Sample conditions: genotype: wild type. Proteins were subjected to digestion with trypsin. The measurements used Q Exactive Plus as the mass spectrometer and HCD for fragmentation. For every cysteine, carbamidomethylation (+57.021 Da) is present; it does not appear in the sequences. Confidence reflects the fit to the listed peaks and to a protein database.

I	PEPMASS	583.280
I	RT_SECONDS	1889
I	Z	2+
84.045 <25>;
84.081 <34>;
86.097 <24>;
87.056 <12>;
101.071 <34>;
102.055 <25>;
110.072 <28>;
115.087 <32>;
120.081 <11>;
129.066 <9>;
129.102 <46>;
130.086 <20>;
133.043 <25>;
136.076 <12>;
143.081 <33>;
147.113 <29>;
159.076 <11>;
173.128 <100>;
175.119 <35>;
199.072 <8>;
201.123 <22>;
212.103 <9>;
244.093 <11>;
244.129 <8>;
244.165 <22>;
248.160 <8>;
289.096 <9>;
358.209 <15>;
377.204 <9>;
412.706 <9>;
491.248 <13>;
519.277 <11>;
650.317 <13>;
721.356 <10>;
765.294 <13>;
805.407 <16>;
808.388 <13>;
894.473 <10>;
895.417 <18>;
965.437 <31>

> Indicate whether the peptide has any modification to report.
No, none to report.

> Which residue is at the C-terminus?
Lysine [K].

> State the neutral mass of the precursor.
1164.545 Da, found by subtracting 1.00728 from the m/z and multiplying the difference by 2.

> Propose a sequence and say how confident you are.
TVCSNINETK
Certainty: 0.99
Next best: none close

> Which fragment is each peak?
imm E-H2O	84.045
imm K-NH3	84.081
imm L/I	86.097
imm N	87.056
imm E	102.055
y1-H2O	129.102
y1-NH3	130.086
imm C(cam)	133.043
y1	147.113
a2	173.128
b2	201.123
y2	248.160
y3	377.204
y4	491.248
y7	805.407
y8	965.437
Likely co-fragmented peptide: AAESSAMAATEK [z=2] - b2 143.081, y5 519.277, y6 650.317, y7 721.356, y8 808.388, y9 895.417